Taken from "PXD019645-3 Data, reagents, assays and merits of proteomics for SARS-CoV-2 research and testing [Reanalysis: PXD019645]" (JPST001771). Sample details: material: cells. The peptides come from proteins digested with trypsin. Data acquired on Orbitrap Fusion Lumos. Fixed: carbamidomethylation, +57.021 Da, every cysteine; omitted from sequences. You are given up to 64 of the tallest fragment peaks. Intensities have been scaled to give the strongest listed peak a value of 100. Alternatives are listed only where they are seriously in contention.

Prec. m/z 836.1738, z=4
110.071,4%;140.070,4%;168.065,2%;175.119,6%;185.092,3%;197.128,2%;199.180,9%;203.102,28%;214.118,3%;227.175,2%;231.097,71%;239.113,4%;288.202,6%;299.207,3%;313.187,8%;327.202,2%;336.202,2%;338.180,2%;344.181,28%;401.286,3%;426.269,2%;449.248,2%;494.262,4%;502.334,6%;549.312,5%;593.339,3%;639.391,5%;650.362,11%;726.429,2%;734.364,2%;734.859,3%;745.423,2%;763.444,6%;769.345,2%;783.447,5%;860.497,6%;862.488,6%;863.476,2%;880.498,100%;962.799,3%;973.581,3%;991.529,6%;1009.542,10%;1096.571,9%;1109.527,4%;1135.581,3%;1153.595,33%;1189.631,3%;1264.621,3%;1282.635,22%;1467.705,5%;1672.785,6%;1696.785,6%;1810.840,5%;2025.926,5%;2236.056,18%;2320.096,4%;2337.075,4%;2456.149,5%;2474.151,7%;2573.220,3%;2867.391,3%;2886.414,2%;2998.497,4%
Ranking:
  TEIIGGVVVHTPISQNGGDGQEGSEPGSHTILR, confident
Mods: none; Molecular formula: C141H229N43O51; Error: +0.4 ppm; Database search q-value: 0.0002; Precursor neutral mass: 3340.666 Da
Peak identities: 880.50 [y8] | 231.10 [b2] | 1153.60 [y11] | 344.18 [b3] | 203.10 [a2] | 1282.64 [y12] | 2236.06 [y22] | 1009.54 [y9] | 1096.57 [y10] | 199.18 [internal-II-CO] | 313.19 [internal-GGVV] | 2474.15 [y24] | 991.53 [y9-H2O] | 502.33 [y4] | 1696.79 [y17] | 862.49 [y8-H2O] | 288.20 [y2] | 175.12 [y1] | 639.39 [y5] | 2456.15 [y24-H2O] | 783.45 [y7] | 1467.71 [y14] | 1810.84 [y18] | 2025.93 [y20] | 1109.53 [y22-H2O^2] | 110.07 [immonium H] | 2998.50 [y30] | 239.11 [internal-HT] | 1264.62 [y12-H2O] | 401.29 [y3] | 2573.22 [y25] | 2867.39 [y29-H2O] | 214.12 [internal-GGV] | 734.86 [y14^2 13C] | 593.34 [b12-H2O^2] | 1135.58 [y11-H2O] | 327.20 [internal-IGGV] | 863.48 [y8-NH3] | 227.18 [internal-II] | 734.36 [y14^2] | 449.25 [internal-HTPI] | 338.18 [internal-VHT] | 726.43 [y6] | 336.20 [internal-VVH]